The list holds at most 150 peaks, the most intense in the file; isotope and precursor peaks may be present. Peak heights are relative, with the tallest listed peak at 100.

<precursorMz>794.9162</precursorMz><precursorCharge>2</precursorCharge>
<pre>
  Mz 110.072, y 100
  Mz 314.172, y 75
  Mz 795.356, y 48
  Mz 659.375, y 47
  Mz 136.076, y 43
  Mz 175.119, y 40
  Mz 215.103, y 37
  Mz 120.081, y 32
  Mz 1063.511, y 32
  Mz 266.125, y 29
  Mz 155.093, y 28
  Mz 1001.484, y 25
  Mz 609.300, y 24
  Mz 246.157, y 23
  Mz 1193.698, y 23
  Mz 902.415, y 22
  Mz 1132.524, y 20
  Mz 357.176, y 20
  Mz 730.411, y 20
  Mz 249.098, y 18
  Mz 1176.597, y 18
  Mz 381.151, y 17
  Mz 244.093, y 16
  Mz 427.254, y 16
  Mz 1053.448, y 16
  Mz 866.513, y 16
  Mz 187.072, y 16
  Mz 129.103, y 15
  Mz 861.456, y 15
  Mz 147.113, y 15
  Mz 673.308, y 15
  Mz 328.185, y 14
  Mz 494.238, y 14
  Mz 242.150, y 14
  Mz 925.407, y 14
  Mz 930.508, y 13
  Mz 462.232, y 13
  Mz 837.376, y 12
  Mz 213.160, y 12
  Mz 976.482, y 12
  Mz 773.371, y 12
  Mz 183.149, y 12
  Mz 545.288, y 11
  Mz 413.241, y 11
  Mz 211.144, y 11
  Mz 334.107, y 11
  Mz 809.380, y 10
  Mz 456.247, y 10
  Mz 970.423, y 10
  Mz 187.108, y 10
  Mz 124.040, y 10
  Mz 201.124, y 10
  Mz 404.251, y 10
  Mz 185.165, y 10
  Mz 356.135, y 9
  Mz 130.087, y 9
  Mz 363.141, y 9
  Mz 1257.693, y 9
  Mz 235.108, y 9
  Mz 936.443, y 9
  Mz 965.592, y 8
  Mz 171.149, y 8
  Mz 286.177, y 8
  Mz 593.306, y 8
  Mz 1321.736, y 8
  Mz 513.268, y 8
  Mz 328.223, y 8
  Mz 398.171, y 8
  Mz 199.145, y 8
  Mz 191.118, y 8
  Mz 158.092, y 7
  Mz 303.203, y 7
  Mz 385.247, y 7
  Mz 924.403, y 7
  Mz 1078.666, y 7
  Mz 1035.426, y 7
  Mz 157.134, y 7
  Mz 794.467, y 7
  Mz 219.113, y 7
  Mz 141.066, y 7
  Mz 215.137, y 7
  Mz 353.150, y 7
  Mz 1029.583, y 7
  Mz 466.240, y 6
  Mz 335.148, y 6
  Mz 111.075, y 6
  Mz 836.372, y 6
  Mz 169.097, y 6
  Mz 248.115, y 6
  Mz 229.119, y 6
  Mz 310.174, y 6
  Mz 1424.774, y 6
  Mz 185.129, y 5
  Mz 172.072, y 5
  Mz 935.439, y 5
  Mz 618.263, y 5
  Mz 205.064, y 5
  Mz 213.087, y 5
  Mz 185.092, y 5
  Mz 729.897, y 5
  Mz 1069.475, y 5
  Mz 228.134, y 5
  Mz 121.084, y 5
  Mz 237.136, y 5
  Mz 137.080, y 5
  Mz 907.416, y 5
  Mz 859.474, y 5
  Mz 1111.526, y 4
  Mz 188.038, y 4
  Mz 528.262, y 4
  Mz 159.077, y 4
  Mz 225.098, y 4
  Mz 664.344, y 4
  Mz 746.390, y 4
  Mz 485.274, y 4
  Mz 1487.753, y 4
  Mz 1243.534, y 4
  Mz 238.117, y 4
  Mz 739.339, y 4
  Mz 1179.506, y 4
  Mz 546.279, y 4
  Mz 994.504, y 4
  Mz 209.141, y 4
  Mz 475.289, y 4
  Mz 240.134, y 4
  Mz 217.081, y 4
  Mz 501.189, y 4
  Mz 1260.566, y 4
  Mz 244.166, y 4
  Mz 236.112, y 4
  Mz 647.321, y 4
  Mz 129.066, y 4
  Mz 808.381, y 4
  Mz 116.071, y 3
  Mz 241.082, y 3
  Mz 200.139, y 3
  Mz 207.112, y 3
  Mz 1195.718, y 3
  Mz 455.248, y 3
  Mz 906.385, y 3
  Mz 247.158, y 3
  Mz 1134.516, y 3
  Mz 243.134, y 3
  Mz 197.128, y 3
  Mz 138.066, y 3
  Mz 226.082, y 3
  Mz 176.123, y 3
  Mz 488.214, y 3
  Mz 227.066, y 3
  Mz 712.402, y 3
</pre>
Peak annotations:
- y1 +K, 147.113
- y3 +GV, 303.203
- y4 +T, 404.251
- y5 +A, 475.289
- y7 +PS, 659.375
- y8 +A, 730.411
- y9 +M, 861.456
- y10 +D, 976.482
- y11 +S, 1063.511
- y12 +L, 1176.597
- b2 +VD, 215.103
- b3 +V, 314.172
- b4 +V, 413.241
- y1-H2O, 129.103
- y1-NH3, 130.087
- y6-NH3, 545.288
- y8-H2O, 712.402
- a2, 187.108
- a3, 286.177
- a4, 385.247
- SDM internal, 334.107
- PSAT internal, 357.176
- DVVL internal, 427.254
- PSATGV internal, 513.268
Peptide: VDVVLSDMAPSATGVK
Match probability: 0.99
Mods: none
Elemental formula: C68H117N17O24S
Precursor mass error: +0.0 ppm
Backbone bonds with an ion: 12 of 15
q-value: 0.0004
Measured neutral mass: 1587.818 Da
Residues the ladder does not order: V1-D2, P10-S11, G14-V15

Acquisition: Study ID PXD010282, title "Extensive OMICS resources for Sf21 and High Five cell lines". Species listed for the study: Spodoptera frugiperda and Trichoplusia ni. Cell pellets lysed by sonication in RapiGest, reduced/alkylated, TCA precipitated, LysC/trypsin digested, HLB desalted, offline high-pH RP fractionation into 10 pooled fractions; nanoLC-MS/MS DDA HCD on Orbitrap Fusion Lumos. Recorded for this sample: strain: Sf21; material: cells; extract: tryptic peptides, high pH reversed-phase prefractionated; method: MaxQuant Andromeda peak list, HCD FTMS. Enzyme used for proteolysis: trypsin. Multiply charged fragments may be listed at their singly charged m/z, since the data were charge-deconvoluted.